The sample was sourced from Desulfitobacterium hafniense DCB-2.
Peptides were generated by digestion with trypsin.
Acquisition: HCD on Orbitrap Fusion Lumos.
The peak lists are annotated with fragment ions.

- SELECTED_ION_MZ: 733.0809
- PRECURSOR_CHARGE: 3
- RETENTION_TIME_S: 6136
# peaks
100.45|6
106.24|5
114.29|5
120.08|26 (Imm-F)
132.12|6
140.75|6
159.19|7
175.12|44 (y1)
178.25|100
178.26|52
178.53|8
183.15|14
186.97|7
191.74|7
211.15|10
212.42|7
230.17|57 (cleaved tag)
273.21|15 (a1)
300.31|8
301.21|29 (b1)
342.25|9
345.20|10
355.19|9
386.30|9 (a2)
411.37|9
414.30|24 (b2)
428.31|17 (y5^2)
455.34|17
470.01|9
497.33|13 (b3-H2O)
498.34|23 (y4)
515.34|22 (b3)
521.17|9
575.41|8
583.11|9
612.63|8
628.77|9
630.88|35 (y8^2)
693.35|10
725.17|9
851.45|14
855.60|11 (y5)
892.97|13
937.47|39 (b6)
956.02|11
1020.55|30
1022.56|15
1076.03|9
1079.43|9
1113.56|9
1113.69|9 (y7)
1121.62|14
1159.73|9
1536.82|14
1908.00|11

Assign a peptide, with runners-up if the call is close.
[+229.1629]-AITFC[+57.0215]DFEEK[+229.1629]PLLR
ID confidence: high, 99%

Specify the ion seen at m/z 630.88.
m/z 630.88 is labelled y8^2, which refers to the last 8 residues (FEEKPLLR), charge 2+.

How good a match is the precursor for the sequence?
That is an error of +8.6 ppm, since the calculated m/z is 733.0746.

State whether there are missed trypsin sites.
It has none.